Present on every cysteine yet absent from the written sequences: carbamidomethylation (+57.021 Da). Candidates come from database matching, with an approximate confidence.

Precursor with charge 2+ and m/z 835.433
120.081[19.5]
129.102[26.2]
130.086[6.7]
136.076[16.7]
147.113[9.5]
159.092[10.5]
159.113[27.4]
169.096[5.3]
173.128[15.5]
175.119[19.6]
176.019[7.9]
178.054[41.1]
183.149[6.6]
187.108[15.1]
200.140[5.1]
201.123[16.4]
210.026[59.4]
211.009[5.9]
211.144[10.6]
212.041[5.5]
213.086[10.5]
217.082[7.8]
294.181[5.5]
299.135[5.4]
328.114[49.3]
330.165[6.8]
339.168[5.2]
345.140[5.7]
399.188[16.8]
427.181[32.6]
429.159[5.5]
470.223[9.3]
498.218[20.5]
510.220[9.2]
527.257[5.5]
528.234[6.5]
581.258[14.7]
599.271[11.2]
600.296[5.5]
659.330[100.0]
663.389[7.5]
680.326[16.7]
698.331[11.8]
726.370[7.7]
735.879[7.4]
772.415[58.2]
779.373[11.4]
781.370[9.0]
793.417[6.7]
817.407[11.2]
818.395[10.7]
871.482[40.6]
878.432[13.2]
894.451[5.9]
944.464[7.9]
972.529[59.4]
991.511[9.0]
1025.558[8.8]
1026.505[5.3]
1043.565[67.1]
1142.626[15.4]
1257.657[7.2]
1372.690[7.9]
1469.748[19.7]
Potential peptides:
1) VTPDDVATVIPNCLR: very strong
Mods: only the fixed ones | Chemical formula: C71H120N20O24S | Explained intensity: 59% | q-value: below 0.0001 | Observed mass: 1668.851 Da
Peak annotations: 173.128 a2+; 175.119 y1+; 183.149 internal IP-CO; 201.123 b2+; 211.144 internal IP; 213.086 internal PD; 328.114 internal PDD; 427.181 internal PDDV; 429.159 internal TPDD; 498.218 internal PDDVA; 510.220 b5-H2O+; 528.234 b5+; 599.271 internal PDDVAT; 659.330 y5+; 680.326 b7-H2O+; 698.331 b7+; 726.370 y13-H2O++; 772.415 y6+; 781.370 b8-H2O+; 871.482 y7+; 972.529 y8+; 1025.558 y9-H2O+; 1043.565 y9+; 1142.626 y10+; 1257.657 y11+; 1372.690 y12+; 1469.748 y13+

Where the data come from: Derived from Arabidopsis thaliana. Experimental condition: material: seedlings, GFP immunoprecipitate. enzyme=trypsin. Mass spectrometer used: Q Exactive Plus.